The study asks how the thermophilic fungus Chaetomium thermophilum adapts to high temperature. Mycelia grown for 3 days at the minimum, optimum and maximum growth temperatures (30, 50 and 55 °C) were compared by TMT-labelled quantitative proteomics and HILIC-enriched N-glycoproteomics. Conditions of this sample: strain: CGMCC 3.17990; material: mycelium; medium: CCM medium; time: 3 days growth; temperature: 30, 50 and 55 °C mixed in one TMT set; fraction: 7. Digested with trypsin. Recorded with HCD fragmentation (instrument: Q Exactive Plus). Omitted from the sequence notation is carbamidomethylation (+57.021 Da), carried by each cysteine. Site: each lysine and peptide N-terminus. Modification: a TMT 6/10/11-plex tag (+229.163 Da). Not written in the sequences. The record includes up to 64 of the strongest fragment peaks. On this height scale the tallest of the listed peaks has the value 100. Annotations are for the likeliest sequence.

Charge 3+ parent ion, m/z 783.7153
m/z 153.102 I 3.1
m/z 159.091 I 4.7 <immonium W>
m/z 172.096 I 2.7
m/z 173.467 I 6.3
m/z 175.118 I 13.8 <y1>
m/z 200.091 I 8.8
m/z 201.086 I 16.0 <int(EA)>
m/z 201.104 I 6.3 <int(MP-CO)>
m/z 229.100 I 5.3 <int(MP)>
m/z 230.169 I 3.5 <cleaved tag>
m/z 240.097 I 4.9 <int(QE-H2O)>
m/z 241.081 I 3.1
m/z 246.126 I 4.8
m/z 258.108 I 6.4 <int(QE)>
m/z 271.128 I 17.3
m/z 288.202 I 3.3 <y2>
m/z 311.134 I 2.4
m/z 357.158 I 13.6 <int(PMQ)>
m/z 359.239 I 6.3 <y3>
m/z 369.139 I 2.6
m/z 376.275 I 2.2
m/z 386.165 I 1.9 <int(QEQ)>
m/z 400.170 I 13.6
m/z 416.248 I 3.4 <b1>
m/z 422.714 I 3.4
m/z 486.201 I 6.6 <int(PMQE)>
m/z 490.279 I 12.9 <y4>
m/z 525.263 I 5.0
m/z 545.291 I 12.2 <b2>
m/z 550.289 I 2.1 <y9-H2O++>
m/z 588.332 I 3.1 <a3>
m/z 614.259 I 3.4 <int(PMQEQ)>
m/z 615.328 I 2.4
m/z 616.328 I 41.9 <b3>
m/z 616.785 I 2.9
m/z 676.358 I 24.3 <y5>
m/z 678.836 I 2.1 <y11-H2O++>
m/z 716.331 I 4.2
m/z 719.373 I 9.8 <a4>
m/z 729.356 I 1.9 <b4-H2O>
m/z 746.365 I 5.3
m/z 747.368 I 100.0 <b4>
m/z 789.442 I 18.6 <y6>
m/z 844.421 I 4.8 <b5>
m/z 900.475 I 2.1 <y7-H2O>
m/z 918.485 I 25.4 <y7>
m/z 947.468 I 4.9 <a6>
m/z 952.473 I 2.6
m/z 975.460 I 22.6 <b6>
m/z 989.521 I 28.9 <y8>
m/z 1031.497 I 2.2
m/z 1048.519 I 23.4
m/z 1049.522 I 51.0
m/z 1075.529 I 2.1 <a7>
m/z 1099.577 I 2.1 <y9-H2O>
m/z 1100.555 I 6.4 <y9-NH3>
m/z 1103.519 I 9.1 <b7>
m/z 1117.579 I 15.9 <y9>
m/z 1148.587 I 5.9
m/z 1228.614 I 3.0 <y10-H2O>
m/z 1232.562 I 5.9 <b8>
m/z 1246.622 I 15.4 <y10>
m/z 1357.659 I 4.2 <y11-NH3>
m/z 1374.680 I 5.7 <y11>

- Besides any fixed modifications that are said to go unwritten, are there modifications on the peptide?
  None to report.

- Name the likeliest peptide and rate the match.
  WEAMPMQEQAELWMALR, near certain, 99%

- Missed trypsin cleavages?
  No site was missed.

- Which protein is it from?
  Cytochrome c oxidase polypeptide V (CTHT_0001220, G0RZ05, Chaetomium thermophilum), residues 40 to 56.